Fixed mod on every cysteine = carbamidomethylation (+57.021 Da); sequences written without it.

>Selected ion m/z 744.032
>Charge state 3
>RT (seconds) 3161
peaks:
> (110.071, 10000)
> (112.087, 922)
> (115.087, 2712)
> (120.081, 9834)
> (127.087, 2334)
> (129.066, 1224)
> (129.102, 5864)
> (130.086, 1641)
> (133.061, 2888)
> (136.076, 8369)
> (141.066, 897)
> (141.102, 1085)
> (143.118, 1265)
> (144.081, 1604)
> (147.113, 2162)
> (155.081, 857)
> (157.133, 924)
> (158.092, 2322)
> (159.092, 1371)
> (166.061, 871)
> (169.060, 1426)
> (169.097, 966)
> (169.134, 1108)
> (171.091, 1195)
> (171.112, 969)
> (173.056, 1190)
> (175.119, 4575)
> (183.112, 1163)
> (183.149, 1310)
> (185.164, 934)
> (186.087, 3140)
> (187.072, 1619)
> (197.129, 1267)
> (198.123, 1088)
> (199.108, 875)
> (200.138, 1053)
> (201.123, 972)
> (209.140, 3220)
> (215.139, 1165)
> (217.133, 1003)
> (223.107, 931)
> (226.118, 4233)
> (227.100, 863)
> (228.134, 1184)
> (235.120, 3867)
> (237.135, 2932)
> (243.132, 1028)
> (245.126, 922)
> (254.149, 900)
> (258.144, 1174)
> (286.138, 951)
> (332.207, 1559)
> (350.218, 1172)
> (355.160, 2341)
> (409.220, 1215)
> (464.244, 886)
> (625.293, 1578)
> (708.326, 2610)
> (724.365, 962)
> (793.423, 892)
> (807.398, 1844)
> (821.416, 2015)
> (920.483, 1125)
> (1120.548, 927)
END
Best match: HVIENDLPQEALM(+15.99)VSEFSR
Conf.: 0.90
Modifications: oxidation on M13
Molecular formula: C96H152N26O33S
Calculated mass: 2229.0736 Da
Intensity explained: 41%
Backbone bonds with an ion: 8 of 18
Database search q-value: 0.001
Measured neutral mass: 2229.074 Da
Ions assigned: 110.071 = imm. H, 112.087 = imm. R-NH3, 120.081 = imm. F, 158.092 = y1-NH3, 175.119 = y1, 209.140 = a2, 237.135 = b2, 245.126 = y2-NH3, 332.207 = b3-H2O, 350.218 = b3, 355.160 = int PQE, 409.220 = y3, 625.293 = y5, 708.326 = b6, 724.365 = y6, 793.423 = a7, 807.398 = y7-CH4SO, 821.416 = b7, 920.483 = y8-CH4SO

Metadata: The sample was digested using trypsin. Fragmentation used: HCD.